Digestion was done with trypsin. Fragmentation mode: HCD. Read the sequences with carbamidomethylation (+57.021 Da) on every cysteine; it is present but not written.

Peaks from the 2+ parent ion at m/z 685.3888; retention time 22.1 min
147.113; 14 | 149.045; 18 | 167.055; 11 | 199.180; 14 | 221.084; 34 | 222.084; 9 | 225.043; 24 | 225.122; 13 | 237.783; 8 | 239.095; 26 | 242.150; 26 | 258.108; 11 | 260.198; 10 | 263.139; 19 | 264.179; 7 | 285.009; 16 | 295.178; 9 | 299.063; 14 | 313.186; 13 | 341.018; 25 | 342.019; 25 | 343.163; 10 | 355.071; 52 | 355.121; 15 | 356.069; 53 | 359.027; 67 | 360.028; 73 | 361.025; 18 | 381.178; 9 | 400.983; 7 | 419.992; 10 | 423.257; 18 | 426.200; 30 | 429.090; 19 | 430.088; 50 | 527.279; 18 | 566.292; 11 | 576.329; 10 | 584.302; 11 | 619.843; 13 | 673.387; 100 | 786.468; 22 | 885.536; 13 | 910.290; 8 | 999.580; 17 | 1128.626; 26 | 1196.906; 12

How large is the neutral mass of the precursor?
Using (m/z − 1.00728) × 2, the mass is 1368.763 Da.

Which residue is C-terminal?
Lysine, i.e. K.

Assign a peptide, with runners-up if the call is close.
#1 IQENVIPSKVDK	confident, 99%

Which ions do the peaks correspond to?
147.113 [y1], 225.122 [b2-NH3], 242.150 [b2], 295.178 [internal PSK-H2O], 313.186 [internal PSK], 343.163 [internal ENV], 527.279 [internal PSKVD], 566.292 [b5-H2O], 576.329 [y5], 584.302 [b5], 619.843 [y11-H2O^2], 673.387 [y6], 786.468 [y7], 885.536 [y8], 999.580 [y9], 1128.626 [y10]

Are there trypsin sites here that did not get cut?
1 missed: after K9.

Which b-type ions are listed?
b2 and b5.